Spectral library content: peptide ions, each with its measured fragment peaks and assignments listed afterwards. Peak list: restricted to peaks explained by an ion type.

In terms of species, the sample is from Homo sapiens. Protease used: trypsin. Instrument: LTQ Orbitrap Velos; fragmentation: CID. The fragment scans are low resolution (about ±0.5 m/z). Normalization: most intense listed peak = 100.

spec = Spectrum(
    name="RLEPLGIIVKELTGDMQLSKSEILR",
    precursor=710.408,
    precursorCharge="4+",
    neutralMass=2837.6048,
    productMz=[617.45, 660.45, 666.48, 739.36, 751.52, 779.42, 780.50, 795.87, 814.41, 818.29, 832.49, 833.65, 860.62, 892.61, 924.64, 938.52, 945.58, 974.00, 991.56, 992.56, 1030.45],
    I=[40, 28, 28, 36, 32, 66, 43, 43, 39, 86, 53, 30, 100, 37, 86, 31, 26, 55, 66, 27, 70],
    assignment=["y(5)", "y(11)++", "b(6)", "y(13)++", "b(14)-H2O++ or a(7)", "b(7)", "b(7) isotope", "y(14)++", "y(7)-H2O or y(22)+++", "b(15)++", "y(7)", "y(7) isotope", "y(15)++", "b(8)", "y(16)++", "b(17)-H2O++", "y(8)", "y(17)++", "b(9)", "b(9) isotope", "y(18)++"]
)
Certainty: 0.99